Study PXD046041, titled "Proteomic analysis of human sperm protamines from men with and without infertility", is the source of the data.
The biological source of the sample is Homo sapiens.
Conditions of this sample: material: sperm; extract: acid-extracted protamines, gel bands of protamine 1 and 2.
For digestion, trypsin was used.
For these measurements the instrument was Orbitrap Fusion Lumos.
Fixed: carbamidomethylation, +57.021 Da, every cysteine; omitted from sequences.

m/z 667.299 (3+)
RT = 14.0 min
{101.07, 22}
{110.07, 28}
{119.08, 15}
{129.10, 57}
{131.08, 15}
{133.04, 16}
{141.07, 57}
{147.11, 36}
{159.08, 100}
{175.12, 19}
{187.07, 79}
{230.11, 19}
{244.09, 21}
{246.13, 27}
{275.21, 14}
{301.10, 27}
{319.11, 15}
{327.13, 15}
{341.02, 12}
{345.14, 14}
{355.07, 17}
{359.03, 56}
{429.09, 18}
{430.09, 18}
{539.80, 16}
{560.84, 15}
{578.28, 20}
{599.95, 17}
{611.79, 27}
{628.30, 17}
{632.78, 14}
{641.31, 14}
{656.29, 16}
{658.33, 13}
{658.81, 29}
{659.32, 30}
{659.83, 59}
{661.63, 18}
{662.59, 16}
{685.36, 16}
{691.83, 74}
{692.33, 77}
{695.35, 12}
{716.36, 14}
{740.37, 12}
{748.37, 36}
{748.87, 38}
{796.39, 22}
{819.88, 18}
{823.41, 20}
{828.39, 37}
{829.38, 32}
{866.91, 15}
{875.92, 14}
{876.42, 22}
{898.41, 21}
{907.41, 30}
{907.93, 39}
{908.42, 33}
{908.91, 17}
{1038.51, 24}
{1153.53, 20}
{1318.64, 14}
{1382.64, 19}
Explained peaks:
y1 +K: 147.11
y2 +K: 275.21
y5 +CM(+15.99)L: 695.35
y6 +Q: 823.41
y8 +SQ: 1038.51
y9 +N(+0.98): 1153.53
y10^2 +Q: 641.31
y11 +T: 1382.64
y11^2: 691.83
y12^2 +I: 748.37
y13^2 +C: 828.39
y15^2 +GT: 907.41
b2 +GE: 187.07
b3 +G: 244.09
b4 +T: 345.14
y1-H2O: 129.10
y10-NH3^2: 632.78
y11-CH4SO: 1318.64
y11-CH4SO^2: 659.83
y13-CH4SO^2: 796.39
y13-NH3^2: 819.88
y15-H2O^2: 898.41
b4-H2O: 327.13
a2: 159.08
parent-NH3^3: 661.63
GTC-H2O internal: 301.10
GTC internal: 319.11
immonium Q: 101.07
immonium C(cam): 133.04
y11^2+i: 692.33
y12^2+i: 748.87
Candidates: {"GEGTCITQN(+0.98)SQQCM(+15.99)LKK": "95%"}
Modified residues: deamidation on N9 and oxidation on M14
Calculated monoisotopic mass: 1998.8809 Da
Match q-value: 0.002
Source protein: Acrosomal protein SP-10 (ACRV1, P26436)
Position in protein: 205-221
Species: Homo sapiens